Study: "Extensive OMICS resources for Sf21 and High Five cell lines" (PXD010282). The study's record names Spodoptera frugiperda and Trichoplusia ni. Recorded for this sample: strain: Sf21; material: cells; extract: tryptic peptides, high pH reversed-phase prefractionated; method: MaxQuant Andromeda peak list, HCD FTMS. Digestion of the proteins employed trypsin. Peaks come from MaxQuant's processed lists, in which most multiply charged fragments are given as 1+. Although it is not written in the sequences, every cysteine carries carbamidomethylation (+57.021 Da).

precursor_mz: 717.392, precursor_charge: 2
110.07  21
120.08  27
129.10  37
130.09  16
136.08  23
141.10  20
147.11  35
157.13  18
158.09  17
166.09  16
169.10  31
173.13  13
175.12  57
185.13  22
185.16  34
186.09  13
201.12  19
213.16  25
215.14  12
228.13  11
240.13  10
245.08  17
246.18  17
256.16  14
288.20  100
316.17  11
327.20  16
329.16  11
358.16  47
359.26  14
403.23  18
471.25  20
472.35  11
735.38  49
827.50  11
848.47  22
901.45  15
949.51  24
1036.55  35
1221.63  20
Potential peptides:
* VLNASTIGTSAMLR (99%)
Calculated mass: 1432.7708 Da; Source protein: Mitochondrial proton/calcium exchanger protein (LOC118276261, A0A2H1VBJ8); Neutral mass: 1432.769 Da
Interpreted peaks: 175.12 y1; 288.20 y2; 735.38 y7; 848.47 y8; 949.51 y9; 1036.55 y10; 1221.63 y12; 213.16 b2; 327.20 b3; 158.09 y1-NH3; 185.16 a2; 186.09 int. NA; 215.14 int. TI; 228.13 int. LN; 316.17 int. AML